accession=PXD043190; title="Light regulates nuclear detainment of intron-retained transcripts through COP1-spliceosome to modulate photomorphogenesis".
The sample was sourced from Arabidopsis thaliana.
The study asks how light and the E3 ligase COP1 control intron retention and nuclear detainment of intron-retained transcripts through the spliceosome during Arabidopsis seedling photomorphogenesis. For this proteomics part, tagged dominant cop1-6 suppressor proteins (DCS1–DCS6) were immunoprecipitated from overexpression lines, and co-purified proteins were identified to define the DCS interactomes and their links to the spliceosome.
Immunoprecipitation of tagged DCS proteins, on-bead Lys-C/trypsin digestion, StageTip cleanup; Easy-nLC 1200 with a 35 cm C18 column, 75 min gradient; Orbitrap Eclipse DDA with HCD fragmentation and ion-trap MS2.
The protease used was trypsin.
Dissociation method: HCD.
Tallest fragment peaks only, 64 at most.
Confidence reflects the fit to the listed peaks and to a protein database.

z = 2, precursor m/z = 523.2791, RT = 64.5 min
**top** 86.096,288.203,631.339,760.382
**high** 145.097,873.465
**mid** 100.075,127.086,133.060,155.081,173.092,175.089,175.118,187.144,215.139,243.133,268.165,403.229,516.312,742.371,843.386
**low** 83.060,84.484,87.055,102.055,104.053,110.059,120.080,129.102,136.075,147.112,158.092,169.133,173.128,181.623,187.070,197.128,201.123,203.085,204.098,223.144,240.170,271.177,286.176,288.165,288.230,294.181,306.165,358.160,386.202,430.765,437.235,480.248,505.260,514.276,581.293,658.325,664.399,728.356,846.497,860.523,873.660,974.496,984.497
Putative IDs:
1) ATLEDLDLR: 99%
PTMs: none; Molecular formula: C44H76N12O17; Matched intensity: 77%; Bond coverage: 7 of 8; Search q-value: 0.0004; Precursor neutral mass: 1044.544 Da; Residues the ladder does not order: A1-T2
Ion assignments: 86.096 L/I immonium | 102.055 E immonium | 145.097 a2 | 155.081 b2-H2O | 158.092 y1-NH3 | 173.092 b2 | 175.118 y1 | 187.144 int TL-CO | 197.128 int TL-H2O | 215.139 int TL | 243.133 int LE | 268.165 b3-H2O | 271.177 y2-NH3 | 286.176 b3 | 288.203 y2 | 358.160 int LED | 386.202 y3-NH3 | 403.229 y3 | 437.235 y7^2 | 514.276 prec-H2O^2 | 516.312 y4 | 631.339 y5 | 742.371 y6-H2O | 760.382 y6 | 873.465 y7
Apparently also in the isolation window: AMDFTGEFK/2 at m/z 523.24, with 147.112 y1 | 203.085 b2 | 294.181 y2 | 480.248 y4 | 581.293 y5 | 728.356 y6 | 843.386 y7